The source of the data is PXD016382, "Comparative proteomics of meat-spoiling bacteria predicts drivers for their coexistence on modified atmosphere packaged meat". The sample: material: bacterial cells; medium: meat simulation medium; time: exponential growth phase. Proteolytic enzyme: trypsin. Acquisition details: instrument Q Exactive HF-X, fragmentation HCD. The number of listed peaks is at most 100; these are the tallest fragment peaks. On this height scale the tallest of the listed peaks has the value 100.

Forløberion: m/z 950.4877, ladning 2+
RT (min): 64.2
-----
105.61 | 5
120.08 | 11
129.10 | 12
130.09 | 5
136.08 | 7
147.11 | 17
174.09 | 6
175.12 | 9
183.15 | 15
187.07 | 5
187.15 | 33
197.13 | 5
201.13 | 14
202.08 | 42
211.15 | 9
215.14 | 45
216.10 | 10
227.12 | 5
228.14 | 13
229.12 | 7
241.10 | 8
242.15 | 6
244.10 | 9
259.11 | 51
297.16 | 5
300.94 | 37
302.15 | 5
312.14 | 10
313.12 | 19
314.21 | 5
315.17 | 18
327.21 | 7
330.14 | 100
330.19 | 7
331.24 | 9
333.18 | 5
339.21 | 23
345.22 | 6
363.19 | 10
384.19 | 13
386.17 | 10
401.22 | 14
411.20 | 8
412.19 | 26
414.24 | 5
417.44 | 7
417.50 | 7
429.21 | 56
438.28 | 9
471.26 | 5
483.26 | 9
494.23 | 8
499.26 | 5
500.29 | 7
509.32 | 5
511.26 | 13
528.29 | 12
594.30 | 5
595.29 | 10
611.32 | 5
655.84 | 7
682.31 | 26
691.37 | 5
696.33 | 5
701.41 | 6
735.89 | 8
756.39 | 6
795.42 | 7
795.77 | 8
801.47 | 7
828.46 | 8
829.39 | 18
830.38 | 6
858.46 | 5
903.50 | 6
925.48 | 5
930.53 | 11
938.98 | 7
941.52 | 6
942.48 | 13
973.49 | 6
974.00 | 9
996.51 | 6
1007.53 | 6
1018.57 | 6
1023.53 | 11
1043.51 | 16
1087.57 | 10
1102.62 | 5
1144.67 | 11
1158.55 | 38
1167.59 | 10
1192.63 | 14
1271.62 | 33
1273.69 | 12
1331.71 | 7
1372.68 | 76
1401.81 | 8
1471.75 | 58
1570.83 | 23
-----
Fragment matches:
| m/z | ion |
|---|---|
| 147.11 | y1 |
| 363.19 | y3 |
| 494.23 | y4 |
| 595.29 | y5 |
| 682.31 | y6 |
| 829.39 | y7 |
| 1043.51 | y9 |
| 1158.55 | y10 |
| 1271.62 | y11 |
| 1372.68 | y12 |
| 1471.75 | y13 |
| 1570.83 | y14 |
| 202.08 | b2 |
| 259.11 | b3 |
| 330.14 | b4 |
| 429.21 | b5 |
| 528.29 | b6 |
| 129.10 | y1-18 |
| 130.09 | y1-17 |
| 241.10 | b3-18 |
| 312.14 | b4-18 |
| 313.12 | b4-17 |
| 411.20 | b5-18 |
| 412.19 | b5-17 |
| 511.26 | b6-17 |
| 611.32 | b7-18 |
| 174.09 | a2 |
| 302.15 | a4 |
| 401.22 | a5 |
| 500.29 | a6 |
| 187.15 | internal TL-28 |
| 197.13 | internal TL-18 |
| 201.13 | internal VT |
| 215.14 | internal TL |
| 216.10 | internal SGA |
| 228.14 | internal GAV |
| 229.12 | internal LD |
| 314.21 | internal VTL |
| 315.17 | internal SGAV |
| 327.21 | internal GAVV |
| 120.08 | F immonium |
Leading candidate: NSGAVVTLDTLFSTMSEK
ID confidence: 0.99
Next best: -
Calculated mass: 1898.9295 Da
Precursor error: +16.5 ppm
Explained intensity: 65%
Cleavages seen: 14 of 17
Observed mass: 1898.961 Da